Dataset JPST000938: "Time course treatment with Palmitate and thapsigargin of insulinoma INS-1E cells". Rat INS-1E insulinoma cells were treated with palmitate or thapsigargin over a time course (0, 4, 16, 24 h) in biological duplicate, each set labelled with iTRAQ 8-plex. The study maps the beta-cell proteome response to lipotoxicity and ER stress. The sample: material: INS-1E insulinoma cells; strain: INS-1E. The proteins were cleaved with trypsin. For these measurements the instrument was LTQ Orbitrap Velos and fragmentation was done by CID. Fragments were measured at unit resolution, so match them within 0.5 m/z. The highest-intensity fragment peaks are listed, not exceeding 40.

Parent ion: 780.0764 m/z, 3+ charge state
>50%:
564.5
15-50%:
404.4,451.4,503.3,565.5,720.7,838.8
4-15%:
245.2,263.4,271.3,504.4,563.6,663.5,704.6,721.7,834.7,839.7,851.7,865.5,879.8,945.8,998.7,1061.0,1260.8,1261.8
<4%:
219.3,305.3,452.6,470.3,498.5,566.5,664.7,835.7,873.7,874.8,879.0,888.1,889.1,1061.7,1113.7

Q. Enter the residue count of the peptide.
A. Its length is 15 residues.

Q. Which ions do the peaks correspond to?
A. {"451.4": "y(1)+ +K[+304.2054]", "564.5": "y(2)+ +L", "663.5": "y(3)+ +V", "720.7": "y(4)+ +G", "834.7": "y(5)+ +N", "404.4": "b(1)+ +[+304.2054]-V", "503.3": "b(2)+ +V", "704.6": "b(4)+ +SN", "851.7": "b(5)+ +F", "998.7": "b(6)+ +M[+15.9949]", "1113.7": "b(7)+ +D", "1260.8": "b(8)+ +F", "838.8": "b(12)++", "888.1": "b(13)++ +V", "945.8": "y(6)-H2O+", "1061.7": "y(7)-NH3+", "452.6": "y(1)+ M+1", "504.4": "b(2)+ M+1", "565.5": "y(2)+ M+1", "664.7": "y(3)+ M+1", "721.7": "y(4)+ M+1", "835.7": "y(5)+ M+1", "1261.8": "b(8)+ M+1"}

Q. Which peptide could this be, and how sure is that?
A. [+304.2054]-VVSNFM[+15.9949]DFDENGVLK[+304.2054] (confident)